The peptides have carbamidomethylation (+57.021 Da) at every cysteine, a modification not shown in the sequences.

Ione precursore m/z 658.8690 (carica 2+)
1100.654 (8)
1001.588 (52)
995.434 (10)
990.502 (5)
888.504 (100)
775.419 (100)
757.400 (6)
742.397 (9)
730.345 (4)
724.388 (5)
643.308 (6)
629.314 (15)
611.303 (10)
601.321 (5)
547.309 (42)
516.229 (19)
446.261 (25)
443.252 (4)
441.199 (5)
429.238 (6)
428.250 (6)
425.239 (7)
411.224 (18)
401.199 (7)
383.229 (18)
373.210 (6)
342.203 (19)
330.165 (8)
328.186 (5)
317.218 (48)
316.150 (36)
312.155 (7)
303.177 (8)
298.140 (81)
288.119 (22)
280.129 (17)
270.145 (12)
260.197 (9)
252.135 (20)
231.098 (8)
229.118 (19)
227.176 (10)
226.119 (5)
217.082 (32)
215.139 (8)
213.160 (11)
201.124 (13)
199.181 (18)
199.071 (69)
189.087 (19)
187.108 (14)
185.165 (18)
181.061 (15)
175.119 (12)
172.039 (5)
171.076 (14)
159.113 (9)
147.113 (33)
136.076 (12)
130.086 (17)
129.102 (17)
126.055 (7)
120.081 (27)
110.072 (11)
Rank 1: ESVLLDITEGIK - firm
Modified residues: none; Chemical formula: C58H101N13O21; Mass error: -0.0 ppm; Explained intensity: 75%; Backbone bonds with an ion: 9 of 11; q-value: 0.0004; Protein: Mortality factor 4-like protein 1 (LOC118274222, A0A2H1V4I3); Taxon: Spodoptera frugiperda
Labelled peaks: 147.113 y1, 260.197 y2, 317.218 y3, 446.261 y4, 547.309 y5, 775.419 y7, 888.504 y8, 1001.588 y9, 1100.654 y10, 217.082 b2, 316.150 b3, 429.238 b4, 129.102 y1-18, 130.086 y1-17, 428.250 y4-18, 199.071 b2-18, 298.140 b3-18, 411.224 b4-18, 189.087 a2, 159.113 internal-SV-28, 185.165 internal-VL-28, 187.108 internal-SV, 199.181 internal-LL-28, 201.124 internal-LD-28, 213.160 internal-VL, 215.139 internal-IT, 227.176 internal-LL, 229.118 internal-LD, 231.098 internal-TE, 288.119 internal-TEG, 312.155 internal-DIT-18, 330.165 internal-DIT, 342.203 internal-LLD, 443.252 internal-LDIT

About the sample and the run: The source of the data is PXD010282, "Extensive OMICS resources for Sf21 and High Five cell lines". The study's record names Spodoptera frugiperda and Trichoplusia ni. Recorded for this sample: strain: Sf21; material: cells; extract: tryptic peptides, high pH reversed-phase prefractionated; method: MaxQuant Andromeda peak list, HCD FTMS. Digestion enzyme: trypsin. Charge deconvolution was applied to those fragments whose charge was readable.